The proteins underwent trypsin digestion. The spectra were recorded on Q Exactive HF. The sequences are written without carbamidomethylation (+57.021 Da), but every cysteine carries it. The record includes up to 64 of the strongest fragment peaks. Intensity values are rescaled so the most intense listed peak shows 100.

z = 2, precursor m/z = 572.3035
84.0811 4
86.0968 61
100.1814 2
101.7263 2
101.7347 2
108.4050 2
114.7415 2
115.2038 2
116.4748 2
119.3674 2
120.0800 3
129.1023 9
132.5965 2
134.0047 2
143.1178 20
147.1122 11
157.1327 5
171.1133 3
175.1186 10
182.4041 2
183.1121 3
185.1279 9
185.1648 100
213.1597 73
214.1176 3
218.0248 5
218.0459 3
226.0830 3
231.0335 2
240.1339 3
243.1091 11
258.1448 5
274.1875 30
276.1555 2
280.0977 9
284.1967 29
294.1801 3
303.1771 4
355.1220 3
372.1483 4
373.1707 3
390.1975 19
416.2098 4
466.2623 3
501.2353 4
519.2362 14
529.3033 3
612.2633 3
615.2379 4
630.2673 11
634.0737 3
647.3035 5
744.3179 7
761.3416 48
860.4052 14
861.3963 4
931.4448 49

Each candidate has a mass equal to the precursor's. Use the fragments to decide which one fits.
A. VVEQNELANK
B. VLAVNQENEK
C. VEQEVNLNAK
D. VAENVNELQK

B
Totals of matched b and y ions: 1 for A, 10 for B, 1 for C and 2 for D.

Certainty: 0.99
Ions assigned:
  147.1122 y1 +K
  276.1555 y2 +E
  390.1975 y3 +N
  519.2362 y4 +E
  647.3035 y5 +Q
  761.3416 y6 +N
  860.4052 y7 +V
  931.4448 y8 +A
  213.1597 b2 +VL
  284.1967 b3 +A
  129.1023 y1-H2O
  258.1448 y2-H2O
  373.1707 y3-NH3
  501.2353 y4-H2O
  630.2673 y5-NH3
  744.3179 y6-NH3
  185.1648 a2
  143.1178 AV-CO internal
  157.1327 LA-CO internal
  171.1133 AV internal
  185.1279 LA internal
  214.1176 VN internal
  243.1091 NQ internal
  372.1483 NQE internal
  84.0811 immonium K-NH3
  86.0968 immonium L/I